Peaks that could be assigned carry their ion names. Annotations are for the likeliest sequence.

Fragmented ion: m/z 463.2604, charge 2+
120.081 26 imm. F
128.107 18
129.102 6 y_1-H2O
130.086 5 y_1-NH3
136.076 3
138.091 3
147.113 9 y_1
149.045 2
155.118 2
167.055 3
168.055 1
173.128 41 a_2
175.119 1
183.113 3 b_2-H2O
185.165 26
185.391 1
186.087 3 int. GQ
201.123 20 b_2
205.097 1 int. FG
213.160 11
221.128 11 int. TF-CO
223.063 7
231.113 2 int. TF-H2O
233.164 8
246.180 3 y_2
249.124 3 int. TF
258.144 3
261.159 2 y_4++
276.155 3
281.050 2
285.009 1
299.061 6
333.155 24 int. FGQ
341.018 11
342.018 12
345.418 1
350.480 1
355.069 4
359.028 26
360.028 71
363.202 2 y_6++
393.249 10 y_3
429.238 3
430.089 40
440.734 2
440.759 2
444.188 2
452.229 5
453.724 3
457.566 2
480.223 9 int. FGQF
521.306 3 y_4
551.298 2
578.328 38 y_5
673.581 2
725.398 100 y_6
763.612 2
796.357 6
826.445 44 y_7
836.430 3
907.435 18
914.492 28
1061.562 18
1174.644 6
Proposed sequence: VTFGQFVK
ID confidence: 99%
Could also be: n/a
Modifications: none; Intensity explained: 50%; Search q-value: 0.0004; Stretches of unproven order: none

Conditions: The sample originates from Arabidopsis thaliana. Soluble leaf proteins immunoprecipitated with anti-YFP µMACS beads; TCA precipitation, microwave trypsin digestion, optional Phoenix cleanup; nanoAcquity C18 90-min gradient, Q Exactive DDA top12 HCD; MaxQuant. Conditions of this sample: strain: Col-0; extract: anti-YFP co-immunoprecipitate. Digestion was done with trypsin. Mass spectrometer: Q Exactive. Peaks come from MaxQuant's processed lists, in which most multiply charged fragments are given as 1+.